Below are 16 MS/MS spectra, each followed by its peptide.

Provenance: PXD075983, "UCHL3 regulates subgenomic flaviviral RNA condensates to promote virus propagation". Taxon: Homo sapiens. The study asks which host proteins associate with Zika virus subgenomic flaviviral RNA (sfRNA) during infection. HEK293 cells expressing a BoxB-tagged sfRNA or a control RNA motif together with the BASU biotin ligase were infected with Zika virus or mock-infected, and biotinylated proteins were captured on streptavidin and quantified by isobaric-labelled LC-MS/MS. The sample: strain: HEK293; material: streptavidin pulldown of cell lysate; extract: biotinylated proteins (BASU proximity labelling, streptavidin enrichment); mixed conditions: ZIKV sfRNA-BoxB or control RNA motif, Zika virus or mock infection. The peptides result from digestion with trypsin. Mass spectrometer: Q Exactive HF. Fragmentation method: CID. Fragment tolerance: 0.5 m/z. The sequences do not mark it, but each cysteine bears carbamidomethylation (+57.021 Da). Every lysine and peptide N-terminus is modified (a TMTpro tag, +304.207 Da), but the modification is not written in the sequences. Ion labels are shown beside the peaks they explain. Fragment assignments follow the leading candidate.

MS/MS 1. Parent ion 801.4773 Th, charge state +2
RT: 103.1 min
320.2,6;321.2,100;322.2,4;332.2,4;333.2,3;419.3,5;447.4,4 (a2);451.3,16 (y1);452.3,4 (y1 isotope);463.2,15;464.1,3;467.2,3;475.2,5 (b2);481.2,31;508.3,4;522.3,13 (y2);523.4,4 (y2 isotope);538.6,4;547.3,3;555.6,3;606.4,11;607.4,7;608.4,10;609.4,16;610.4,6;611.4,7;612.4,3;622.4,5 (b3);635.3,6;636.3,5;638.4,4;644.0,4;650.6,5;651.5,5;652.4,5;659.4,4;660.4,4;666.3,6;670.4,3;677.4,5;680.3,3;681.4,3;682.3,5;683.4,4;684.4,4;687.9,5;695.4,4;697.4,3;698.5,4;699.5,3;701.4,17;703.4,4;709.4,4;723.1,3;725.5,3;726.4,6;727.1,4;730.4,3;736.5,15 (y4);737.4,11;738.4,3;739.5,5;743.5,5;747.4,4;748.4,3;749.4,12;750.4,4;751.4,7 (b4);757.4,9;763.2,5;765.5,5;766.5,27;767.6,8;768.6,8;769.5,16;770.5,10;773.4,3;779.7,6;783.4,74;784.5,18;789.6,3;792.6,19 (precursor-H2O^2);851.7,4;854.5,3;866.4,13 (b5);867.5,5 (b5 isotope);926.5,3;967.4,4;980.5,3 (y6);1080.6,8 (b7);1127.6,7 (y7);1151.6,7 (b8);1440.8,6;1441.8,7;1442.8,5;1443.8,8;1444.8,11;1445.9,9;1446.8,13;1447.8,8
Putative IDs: {"GIFEDTIAK": "probable"}
PTMs: only the fixed ones; Mass error: +4.9 ppm; Precursor neutral mass: 1600.940 Da; Residues whose order the peaks leave open: G1-I2, T6-I7

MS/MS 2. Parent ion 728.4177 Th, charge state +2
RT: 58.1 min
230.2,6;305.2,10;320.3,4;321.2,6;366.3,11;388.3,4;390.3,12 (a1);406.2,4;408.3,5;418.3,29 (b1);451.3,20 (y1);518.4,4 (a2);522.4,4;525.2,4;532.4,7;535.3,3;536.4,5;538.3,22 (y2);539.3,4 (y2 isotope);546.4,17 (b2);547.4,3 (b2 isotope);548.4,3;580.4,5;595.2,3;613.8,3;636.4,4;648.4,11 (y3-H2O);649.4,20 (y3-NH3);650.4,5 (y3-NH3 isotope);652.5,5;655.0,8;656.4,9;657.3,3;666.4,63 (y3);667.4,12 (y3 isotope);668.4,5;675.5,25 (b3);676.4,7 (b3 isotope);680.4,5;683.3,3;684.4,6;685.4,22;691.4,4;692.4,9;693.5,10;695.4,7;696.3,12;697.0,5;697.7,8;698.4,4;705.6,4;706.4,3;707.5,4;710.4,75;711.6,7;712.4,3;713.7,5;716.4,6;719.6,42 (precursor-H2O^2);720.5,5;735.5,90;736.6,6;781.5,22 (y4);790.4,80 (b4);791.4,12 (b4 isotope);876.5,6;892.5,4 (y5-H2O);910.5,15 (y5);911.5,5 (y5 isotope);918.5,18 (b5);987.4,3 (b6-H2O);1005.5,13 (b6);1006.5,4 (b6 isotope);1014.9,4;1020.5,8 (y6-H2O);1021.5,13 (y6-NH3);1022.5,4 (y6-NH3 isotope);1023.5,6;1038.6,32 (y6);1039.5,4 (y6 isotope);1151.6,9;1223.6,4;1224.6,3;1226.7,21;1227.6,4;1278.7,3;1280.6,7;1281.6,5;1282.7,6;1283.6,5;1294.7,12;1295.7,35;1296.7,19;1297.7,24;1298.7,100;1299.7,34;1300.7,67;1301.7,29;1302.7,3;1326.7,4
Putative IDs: {"LQEDQSK": "secure"}
PTMs: only the fixed ones; Mass error: -1.2 ppm; Precursor neutral mass: 1454.821 Da; Residues whose order the peaks leave open: none

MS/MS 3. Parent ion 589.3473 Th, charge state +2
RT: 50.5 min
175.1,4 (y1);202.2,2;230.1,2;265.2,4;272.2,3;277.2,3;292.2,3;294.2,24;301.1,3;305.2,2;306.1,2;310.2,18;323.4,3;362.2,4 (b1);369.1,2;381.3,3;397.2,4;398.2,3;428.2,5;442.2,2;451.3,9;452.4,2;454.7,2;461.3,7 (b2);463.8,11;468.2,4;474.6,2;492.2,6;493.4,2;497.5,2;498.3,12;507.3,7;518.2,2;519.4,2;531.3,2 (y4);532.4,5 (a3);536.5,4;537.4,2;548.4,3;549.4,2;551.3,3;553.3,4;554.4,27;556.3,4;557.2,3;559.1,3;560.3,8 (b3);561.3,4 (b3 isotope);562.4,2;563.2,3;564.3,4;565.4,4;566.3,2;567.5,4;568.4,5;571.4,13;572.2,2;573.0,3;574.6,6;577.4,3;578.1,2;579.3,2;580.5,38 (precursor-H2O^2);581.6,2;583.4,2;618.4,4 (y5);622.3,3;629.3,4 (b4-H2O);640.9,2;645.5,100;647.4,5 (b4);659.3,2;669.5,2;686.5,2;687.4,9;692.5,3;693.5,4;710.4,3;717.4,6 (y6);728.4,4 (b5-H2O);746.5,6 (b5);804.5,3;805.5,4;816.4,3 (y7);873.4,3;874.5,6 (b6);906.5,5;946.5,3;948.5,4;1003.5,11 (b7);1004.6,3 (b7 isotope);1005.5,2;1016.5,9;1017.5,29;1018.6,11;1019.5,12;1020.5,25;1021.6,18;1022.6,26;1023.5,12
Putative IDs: {"GVVSVQER": "probable"}
PTMs: only the fixed ones; Mass error: +1.1 ppm; Precursor neutral mass: 1176.680 Da; Residues whose order the peaks leave open: none

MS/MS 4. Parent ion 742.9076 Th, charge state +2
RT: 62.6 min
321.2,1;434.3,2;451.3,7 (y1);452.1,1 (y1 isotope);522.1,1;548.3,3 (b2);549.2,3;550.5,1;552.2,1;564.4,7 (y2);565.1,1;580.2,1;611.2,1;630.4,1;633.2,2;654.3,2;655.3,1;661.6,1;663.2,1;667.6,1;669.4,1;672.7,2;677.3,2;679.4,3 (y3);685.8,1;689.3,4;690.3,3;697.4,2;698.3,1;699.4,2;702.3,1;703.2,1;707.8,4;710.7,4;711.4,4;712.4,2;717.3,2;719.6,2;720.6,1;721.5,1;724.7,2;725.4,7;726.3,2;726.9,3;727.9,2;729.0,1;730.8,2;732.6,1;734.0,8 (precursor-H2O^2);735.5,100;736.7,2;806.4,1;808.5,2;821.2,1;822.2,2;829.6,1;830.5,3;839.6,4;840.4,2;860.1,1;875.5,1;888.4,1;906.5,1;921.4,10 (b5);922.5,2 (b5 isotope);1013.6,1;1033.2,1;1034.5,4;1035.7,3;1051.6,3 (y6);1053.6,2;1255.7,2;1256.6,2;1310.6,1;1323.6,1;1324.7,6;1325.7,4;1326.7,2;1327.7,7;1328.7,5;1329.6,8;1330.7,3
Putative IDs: {"ENEEDLK": "probable"}
PTMs: only the fixed ones; Mass error: -0.6 ppm; Precursor neutral mass: 1483.801 Da; Residues whose order the peaks leave open: none

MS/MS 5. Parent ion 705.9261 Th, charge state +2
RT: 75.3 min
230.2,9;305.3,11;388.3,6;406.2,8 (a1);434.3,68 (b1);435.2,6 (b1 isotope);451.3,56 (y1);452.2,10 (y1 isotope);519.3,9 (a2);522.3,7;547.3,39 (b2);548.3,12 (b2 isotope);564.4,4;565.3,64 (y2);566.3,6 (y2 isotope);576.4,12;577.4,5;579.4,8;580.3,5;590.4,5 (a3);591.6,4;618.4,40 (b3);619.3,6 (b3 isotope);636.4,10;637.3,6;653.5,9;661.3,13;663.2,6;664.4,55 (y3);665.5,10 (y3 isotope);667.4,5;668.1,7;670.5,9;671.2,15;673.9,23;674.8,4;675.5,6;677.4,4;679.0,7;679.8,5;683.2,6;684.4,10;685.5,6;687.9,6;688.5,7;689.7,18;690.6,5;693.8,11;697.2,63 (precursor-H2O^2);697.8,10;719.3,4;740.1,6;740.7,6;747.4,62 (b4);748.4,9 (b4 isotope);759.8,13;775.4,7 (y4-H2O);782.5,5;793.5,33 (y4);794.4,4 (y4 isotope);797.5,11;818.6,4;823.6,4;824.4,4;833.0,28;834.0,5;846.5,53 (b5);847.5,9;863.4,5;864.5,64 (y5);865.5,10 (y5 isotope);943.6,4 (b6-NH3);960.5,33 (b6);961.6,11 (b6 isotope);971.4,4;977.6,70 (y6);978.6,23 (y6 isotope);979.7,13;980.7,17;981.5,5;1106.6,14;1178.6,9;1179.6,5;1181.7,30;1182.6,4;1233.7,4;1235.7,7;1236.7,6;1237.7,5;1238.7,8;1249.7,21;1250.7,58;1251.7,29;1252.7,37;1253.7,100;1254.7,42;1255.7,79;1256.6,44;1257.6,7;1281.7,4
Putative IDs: {"EIAEVNK": "secure"}
PTMs: only the fixed ones; Mass error: +0.1 ppm; Precursor neutral mass: 1409.838 Da; Residues whose order the peaks leave open: none

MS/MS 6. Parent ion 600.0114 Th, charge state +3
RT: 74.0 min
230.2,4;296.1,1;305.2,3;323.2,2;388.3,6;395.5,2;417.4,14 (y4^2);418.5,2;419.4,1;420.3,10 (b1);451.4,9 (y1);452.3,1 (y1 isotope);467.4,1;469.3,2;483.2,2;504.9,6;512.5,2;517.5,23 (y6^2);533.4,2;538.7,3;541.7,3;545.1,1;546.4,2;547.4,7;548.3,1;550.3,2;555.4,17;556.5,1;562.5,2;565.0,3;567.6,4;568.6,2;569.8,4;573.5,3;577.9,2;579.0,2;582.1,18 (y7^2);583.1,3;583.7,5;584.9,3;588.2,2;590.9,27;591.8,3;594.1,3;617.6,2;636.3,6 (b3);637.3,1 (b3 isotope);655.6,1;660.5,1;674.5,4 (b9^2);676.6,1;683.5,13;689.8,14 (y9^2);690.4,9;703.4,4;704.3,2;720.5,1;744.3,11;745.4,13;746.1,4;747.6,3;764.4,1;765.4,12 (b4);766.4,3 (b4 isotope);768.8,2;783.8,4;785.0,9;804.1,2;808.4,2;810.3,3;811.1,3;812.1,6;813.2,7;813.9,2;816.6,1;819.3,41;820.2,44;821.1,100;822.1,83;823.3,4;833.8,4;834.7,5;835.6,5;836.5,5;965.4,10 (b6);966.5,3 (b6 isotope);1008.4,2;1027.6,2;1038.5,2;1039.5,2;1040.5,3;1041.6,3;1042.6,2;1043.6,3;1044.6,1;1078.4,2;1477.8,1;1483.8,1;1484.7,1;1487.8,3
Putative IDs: {"DSEEAEIIRK": "secure"}
PTMs: only the fixed ones; Mass error: -0.3 ppm; Precursor neutral mass: 1797.012 Da; Residues whose order the peaks leave open: S2-E3, A5-E6, I7-R9

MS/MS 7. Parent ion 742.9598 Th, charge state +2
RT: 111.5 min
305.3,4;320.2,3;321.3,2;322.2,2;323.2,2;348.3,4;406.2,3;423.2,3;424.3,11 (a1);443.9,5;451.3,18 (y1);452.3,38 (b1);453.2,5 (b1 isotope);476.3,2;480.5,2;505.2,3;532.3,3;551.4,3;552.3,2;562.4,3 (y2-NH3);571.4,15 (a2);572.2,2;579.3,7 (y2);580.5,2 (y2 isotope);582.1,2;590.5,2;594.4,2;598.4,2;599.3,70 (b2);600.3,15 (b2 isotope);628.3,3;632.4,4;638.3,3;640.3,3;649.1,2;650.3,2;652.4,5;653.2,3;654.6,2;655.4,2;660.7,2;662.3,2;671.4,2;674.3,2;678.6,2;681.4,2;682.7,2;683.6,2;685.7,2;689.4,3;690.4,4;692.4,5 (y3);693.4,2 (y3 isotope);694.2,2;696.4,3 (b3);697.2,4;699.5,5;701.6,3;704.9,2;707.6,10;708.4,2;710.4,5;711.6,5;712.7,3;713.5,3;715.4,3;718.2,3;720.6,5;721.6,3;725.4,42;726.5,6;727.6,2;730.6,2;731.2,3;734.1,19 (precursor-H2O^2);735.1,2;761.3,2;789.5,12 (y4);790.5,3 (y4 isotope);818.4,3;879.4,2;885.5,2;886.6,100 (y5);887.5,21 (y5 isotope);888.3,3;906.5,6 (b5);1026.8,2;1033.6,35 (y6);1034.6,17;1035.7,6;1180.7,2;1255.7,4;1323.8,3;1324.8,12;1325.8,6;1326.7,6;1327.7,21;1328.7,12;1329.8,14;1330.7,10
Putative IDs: {"FFPPLQK": "secure"}
PTMs: only the fixed ones; Mass error: +0.2 ppm; Precursor neutral mass: 1483.905 Da; Residues whose order the peaks leave open: none

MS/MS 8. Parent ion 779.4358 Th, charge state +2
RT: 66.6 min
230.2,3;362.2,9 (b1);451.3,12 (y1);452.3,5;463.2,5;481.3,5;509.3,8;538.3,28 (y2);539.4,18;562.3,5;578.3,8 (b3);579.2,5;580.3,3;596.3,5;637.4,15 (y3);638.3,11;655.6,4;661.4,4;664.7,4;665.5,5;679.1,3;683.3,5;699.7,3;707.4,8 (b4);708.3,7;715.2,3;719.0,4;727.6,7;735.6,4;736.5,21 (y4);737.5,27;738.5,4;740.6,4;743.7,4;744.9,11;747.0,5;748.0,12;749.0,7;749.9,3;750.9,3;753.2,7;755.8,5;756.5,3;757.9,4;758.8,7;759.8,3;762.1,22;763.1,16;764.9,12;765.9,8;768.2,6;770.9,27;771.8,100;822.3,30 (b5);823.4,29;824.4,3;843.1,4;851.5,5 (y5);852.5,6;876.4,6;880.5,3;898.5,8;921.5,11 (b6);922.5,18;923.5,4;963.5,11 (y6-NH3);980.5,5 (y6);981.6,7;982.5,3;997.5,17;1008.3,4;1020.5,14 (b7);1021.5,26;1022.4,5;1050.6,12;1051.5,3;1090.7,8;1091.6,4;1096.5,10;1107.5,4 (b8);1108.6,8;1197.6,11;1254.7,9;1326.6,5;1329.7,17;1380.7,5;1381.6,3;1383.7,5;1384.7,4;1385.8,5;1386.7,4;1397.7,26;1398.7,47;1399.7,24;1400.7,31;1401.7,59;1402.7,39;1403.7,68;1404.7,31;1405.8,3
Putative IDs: {"GSEEDVVSK": "probable"}
PTMs: only the fixed ones; Mass error: +1.8 ppm; Precursor neutral mass: 1556.857 Da; Residues whose order the peaks leave open: S2-E3

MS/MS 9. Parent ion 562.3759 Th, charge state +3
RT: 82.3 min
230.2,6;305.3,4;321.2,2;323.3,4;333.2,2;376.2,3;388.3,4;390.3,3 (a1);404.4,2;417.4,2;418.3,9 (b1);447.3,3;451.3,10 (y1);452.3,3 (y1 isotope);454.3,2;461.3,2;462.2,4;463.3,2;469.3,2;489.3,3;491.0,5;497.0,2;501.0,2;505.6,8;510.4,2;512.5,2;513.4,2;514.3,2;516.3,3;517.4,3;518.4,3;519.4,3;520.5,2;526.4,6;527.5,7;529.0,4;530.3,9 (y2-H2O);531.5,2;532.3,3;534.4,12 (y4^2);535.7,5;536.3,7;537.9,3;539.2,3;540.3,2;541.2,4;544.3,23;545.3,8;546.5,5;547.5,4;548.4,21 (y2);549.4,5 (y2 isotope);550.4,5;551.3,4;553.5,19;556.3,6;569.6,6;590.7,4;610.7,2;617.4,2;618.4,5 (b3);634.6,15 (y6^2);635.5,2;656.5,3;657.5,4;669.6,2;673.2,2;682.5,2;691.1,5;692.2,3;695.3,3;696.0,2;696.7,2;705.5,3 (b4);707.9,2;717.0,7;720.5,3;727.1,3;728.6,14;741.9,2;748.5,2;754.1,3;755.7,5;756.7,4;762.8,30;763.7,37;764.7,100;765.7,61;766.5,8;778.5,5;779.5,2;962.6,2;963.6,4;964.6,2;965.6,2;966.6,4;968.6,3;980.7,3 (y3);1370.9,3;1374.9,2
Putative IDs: {"LSLSKPK": "probable"}
PTMs: only the fixed ones; Mass error: -0.6 ppm; Precursor neutral mass: 1684.106 Da; Residues whose order the peaks leave open: S2-L3

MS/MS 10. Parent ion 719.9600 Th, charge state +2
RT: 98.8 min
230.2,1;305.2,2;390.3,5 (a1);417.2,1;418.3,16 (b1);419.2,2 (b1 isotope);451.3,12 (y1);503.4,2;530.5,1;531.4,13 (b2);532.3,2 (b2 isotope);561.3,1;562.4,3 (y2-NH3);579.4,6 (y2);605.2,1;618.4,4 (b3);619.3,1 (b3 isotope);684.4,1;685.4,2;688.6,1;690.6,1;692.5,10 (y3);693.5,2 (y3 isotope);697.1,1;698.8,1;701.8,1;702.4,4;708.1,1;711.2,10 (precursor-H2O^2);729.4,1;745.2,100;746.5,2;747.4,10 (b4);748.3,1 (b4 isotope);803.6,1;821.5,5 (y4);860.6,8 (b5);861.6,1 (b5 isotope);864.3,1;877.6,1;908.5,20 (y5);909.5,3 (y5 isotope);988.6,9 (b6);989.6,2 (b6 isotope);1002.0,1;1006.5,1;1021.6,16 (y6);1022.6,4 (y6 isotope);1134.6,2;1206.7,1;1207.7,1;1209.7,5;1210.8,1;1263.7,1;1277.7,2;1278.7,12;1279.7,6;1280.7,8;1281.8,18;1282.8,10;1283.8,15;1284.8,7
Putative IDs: {"LISELQK": "secure"}
PTMs: only the fixed ones; Mass error: +0.2 ppm; Precursor neutral mass: 1437.905 Da; Residues whose order the peaks leave open: none

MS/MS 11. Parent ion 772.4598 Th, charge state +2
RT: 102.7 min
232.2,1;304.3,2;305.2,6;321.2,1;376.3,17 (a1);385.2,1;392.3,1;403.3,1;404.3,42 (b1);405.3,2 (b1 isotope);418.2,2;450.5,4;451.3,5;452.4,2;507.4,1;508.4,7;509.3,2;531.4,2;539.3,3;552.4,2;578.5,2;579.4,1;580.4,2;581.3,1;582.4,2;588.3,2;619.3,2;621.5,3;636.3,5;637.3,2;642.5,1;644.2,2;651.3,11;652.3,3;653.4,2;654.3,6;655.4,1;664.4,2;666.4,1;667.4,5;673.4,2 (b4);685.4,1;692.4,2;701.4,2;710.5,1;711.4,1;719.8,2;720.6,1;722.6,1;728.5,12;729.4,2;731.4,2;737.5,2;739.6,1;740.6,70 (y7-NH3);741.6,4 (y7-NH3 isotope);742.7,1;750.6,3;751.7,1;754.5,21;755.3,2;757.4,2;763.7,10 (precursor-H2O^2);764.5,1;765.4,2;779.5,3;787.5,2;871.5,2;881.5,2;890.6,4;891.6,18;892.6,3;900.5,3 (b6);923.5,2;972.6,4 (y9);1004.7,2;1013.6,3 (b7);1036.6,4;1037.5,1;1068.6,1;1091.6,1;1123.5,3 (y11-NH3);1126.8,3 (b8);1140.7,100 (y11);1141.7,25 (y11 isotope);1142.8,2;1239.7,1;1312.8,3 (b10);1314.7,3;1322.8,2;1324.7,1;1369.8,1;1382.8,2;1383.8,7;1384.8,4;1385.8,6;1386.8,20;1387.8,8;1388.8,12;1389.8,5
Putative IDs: {"VPATNLILGEGR": "secure"}
PTMs: only the fixed ones; Mass error: -0.2 ppm; Precursor neutral mass: 1542.905 Da; Residues whose order the peaks leave open: P2-A3, N5-L6, G9-E10, G11-R12

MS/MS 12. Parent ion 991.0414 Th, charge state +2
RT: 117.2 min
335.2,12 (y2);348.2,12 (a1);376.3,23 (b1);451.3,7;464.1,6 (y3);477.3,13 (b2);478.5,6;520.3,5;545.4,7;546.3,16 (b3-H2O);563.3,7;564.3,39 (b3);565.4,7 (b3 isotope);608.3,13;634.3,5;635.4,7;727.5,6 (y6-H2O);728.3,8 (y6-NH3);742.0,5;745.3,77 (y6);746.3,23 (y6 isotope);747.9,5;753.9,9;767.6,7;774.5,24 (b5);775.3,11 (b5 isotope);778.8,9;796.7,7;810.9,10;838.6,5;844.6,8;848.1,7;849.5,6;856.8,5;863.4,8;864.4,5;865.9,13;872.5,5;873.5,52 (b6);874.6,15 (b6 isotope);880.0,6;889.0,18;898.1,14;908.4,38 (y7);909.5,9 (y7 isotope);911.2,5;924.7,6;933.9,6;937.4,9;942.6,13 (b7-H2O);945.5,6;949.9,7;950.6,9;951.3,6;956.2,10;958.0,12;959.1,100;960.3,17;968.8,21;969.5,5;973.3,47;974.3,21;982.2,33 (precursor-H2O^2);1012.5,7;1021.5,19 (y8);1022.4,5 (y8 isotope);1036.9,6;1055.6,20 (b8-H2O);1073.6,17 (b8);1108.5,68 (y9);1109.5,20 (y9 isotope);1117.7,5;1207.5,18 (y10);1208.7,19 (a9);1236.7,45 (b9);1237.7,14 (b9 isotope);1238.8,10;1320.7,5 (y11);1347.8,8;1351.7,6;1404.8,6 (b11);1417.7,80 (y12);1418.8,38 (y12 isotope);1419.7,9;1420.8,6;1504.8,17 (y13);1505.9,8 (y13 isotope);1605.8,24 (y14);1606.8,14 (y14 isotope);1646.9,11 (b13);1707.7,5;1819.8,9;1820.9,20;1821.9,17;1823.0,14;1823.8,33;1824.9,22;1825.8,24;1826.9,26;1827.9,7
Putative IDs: {"ATSPLVSLYPALECR": "secure"}
PTMs: only the fixed ones; Mass error: +0.4 ppm; Precursor neutral mass: 1980.068 Da; Residues whose order the peaks leave open: P10-A11, C14-R15

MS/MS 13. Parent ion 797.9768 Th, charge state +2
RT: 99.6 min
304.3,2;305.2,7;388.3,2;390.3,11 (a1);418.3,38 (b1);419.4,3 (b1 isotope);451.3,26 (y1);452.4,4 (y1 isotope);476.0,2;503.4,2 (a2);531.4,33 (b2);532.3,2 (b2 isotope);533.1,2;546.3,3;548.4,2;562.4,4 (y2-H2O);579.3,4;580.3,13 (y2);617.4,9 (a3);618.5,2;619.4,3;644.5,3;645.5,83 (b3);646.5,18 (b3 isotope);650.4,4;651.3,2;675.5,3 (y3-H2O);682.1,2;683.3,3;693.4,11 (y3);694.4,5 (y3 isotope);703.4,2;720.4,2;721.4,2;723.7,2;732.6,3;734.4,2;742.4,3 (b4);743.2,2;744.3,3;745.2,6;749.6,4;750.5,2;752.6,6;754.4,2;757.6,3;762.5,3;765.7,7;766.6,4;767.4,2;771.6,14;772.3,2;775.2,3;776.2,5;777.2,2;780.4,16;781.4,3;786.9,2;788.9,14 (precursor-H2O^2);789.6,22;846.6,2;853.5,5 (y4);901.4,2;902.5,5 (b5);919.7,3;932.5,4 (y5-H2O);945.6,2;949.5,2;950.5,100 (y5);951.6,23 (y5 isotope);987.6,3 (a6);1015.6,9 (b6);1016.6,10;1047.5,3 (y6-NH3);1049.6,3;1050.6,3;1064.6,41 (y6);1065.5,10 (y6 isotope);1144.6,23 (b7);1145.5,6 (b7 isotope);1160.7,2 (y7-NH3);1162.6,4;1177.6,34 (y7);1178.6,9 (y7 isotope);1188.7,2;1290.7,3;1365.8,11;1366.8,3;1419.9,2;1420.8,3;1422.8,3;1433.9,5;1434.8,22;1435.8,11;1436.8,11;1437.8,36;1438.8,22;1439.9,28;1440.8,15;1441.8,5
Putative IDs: {"LLNPCLEK": "secure"}
PTMs: only the fixed ones; Mass error: -1.2 ppm; Precursor neutral mass: 1593.939 Da; Residues whose order the peaks leave open: none

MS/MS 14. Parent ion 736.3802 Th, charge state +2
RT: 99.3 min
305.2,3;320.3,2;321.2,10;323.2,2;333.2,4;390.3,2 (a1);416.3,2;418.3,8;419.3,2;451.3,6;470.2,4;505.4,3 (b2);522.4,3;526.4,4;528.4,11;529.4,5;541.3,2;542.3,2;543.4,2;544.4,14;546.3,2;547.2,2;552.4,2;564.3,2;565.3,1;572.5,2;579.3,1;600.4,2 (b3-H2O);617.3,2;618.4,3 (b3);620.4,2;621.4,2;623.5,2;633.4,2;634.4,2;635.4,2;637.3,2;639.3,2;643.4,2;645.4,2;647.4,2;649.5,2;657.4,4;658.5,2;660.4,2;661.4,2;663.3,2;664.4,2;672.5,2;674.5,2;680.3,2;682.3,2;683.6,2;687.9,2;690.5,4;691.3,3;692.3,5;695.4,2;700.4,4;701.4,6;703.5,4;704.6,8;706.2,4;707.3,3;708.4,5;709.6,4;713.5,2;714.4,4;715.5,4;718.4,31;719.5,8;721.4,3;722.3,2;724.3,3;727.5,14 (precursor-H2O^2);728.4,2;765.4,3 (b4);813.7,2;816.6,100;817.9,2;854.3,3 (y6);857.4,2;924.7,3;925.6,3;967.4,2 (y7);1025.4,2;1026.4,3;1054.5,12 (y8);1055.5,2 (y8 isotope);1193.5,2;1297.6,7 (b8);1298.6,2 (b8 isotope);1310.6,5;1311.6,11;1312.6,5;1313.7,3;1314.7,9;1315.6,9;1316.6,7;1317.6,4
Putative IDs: {"LSIFCEQDR": "probable"}
PTMs: only the fixed ones; Mass error: -0.2 ppm; Precursor neutral mass: 1470.746 Da; Residues whose order the peaks leave open: C5-D8

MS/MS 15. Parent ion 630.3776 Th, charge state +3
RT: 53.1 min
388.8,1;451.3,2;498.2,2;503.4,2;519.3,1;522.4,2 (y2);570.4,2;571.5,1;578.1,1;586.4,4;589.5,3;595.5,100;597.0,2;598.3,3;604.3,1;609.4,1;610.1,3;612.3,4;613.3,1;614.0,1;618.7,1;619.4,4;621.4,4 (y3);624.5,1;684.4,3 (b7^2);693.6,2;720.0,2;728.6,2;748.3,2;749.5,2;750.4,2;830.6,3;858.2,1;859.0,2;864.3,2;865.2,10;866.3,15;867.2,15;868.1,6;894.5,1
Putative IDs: {"EKEGSEVAK": "probable"}
PTMs: only the fixed ones; Mass error: +1.2 ppm; Precursor neutral mass: 1888.111 Da; Residues whose order the peaks leave open: E1-E6, A8-K9

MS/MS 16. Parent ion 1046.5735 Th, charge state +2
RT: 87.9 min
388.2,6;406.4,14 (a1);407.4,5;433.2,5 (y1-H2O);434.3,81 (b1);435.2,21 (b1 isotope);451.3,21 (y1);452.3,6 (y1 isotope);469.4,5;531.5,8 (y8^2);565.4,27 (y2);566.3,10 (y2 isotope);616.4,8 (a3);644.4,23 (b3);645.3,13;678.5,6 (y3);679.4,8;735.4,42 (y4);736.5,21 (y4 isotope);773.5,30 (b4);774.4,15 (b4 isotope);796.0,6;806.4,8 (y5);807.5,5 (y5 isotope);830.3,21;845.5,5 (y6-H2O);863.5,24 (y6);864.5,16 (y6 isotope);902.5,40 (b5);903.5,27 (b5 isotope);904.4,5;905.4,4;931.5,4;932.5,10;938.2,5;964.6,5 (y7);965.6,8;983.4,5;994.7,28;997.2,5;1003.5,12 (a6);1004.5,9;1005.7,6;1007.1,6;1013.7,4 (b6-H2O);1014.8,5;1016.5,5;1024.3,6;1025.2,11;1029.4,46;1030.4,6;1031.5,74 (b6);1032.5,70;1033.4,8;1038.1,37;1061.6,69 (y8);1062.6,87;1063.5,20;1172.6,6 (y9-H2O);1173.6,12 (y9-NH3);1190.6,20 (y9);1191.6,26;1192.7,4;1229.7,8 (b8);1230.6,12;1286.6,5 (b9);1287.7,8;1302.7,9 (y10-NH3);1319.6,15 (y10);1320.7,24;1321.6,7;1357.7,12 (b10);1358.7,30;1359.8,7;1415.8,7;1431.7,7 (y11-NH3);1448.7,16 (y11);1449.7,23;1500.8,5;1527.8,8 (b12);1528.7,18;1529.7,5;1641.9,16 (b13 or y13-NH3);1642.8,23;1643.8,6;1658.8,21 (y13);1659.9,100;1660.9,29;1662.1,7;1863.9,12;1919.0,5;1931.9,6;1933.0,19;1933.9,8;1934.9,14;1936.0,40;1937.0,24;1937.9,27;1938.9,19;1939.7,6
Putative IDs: {"EPIEEEPTGAGLNK": "secure"}
PTMs: only the fixed ones; Mass error: -1.0 ppm; Precursor neutral mass: 2091.132 Da; Residues whose order the peaks leave open: P2-I3